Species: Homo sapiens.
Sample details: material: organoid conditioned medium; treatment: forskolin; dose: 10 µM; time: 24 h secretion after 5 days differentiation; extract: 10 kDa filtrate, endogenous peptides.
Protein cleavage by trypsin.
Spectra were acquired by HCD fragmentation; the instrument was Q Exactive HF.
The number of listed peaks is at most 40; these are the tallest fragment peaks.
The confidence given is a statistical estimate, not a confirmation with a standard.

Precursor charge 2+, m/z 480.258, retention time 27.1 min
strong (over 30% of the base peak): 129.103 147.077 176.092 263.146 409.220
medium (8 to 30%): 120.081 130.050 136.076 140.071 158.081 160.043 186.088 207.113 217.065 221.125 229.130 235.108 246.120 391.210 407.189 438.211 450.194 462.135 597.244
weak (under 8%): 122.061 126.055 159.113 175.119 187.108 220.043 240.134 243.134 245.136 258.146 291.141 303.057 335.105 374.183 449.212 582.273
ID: none found
Measured neutral mass: 958.501 Da